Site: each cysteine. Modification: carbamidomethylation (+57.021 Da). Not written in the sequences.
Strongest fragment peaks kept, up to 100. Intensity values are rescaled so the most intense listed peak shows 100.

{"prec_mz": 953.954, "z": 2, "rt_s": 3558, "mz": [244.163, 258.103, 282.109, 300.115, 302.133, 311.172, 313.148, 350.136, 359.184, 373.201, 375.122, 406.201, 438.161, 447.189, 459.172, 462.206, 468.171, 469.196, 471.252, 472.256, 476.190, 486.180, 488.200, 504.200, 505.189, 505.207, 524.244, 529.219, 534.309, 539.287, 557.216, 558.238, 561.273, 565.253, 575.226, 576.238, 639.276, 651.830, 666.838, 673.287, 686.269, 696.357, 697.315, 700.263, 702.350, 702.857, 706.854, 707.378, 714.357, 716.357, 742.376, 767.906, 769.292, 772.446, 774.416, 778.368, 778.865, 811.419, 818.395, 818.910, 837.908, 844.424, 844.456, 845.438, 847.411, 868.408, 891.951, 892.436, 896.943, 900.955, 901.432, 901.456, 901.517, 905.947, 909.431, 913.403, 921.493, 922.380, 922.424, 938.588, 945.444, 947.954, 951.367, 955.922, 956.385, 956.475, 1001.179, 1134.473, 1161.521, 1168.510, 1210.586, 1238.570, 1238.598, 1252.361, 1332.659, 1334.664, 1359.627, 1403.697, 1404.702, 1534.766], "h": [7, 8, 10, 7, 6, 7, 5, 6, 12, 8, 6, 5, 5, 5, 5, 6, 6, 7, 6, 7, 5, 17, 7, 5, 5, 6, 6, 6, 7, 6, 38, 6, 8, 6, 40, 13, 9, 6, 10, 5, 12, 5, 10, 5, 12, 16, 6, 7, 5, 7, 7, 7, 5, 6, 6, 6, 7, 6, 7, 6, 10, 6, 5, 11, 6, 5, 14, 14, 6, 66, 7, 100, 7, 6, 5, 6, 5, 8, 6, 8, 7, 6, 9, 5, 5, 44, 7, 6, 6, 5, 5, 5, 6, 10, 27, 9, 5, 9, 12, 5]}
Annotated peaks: y2 (244.16) | b5-H2O (486.18) | b6-H2O (557.22) | b6 (575.23) | y12++ (666.84) | y13++ (702.35) | y13++ isotope (702.86) | b8-H2O (769.29) | y8 (844.42) | b11 (1134.47) | y12 (1332.66) | y13 (1403.70) | y13 isotope (1404.70)
Proposed sequence: N(deam)TGTEAPDYLATVDVDPK 50%
Precursor neutral mass: 1905.893 Da

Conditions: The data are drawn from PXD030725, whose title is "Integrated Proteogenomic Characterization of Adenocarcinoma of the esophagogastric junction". This sample is of Homo sapiens origin. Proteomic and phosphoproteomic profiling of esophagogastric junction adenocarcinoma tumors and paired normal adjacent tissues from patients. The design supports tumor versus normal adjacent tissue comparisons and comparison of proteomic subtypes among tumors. Proteins were subjected to digestion with trypsin. Which instrument? autoflex.